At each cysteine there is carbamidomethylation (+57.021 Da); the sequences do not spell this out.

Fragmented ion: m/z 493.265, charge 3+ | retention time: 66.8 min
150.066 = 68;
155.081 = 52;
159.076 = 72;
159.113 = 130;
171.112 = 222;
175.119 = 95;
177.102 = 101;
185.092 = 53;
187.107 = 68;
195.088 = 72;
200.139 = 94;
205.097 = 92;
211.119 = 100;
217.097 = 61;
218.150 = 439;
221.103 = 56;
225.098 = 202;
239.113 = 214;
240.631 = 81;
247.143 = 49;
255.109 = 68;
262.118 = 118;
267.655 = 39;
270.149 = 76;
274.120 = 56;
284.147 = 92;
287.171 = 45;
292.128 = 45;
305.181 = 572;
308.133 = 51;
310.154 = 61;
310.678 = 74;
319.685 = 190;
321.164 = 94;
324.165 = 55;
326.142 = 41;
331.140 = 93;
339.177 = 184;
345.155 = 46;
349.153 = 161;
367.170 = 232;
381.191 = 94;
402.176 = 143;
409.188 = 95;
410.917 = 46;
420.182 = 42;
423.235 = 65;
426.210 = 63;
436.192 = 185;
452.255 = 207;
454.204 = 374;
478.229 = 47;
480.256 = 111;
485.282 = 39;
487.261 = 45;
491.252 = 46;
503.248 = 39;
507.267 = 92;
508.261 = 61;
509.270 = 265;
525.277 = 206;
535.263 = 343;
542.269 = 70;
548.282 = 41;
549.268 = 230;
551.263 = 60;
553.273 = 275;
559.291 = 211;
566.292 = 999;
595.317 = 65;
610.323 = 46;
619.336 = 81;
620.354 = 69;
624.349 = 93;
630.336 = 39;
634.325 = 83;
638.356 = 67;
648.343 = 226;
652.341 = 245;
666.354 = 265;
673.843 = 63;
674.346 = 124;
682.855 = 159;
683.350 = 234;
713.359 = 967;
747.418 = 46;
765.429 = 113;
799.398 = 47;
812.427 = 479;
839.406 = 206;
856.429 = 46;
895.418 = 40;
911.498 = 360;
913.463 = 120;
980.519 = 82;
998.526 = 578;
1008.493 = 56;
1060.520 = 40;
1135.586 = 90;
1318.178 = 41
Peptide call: IGATHSVVFGGFSAK
Posterior probability: 99%
Explained intensity: 60%
Bonds covered: 11 of 14
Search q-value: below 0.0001
Order taken from the database: A3-T4, G11-F12, A14-K15
Fragment ions: 159.076 internal SA, 159.113 internal SV-CO, 171.112 b2, 177.102 internal FG-CO, 187.107 internal SV, 200.139 y2-H2O, 205.097 internal FG, 211.119 internal TH-CO, 218.150 y2, 221.103 internal TH-H2O, 225.098 internal HS, 239.113 internal TH, 240.631 b5++, 247.143 internal VF, 262.118 internal FGG, 274.120 internal GFS-H2O, 284.147 b6++, 287.171 y3-H2O, 292.128 internal GFS, 305.181 y3, 324.165 internal HSV, 367.170 internal GATH, 409.188 internal FGGF, 423.235 internal HSVV, 480.256 b5, 487.261 precursor-H2O+++, 509.270 y5, 548.282 y6-H2O, 559.291 y11-H2O++, 566.292 y6, 638.356 a7, 648.343 b7-H2O, 666.354 b7, 673.843 y14-H2O++, 682.855 y14++, 683.350 y14++ iso1, 713.359 y7, 747.418 b8-H2O, 765.429 b8, 812.427 y8, 911.498 y9, 980.519 y10-H2O, 998.526 y10, 1135.586 y11

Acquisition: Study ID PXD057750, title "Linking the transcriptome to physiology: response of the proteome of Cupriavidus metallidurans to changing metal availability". The sample was obtained from Cupriavidus metallidurans CH34. Sample conditions: medium: Tris-buffered mineral salt medium with sodium gluconate. Proteins were digested with trypsin. Mass spectrometer: Orbitrap Exploris 480. Fragmentation method: HCD.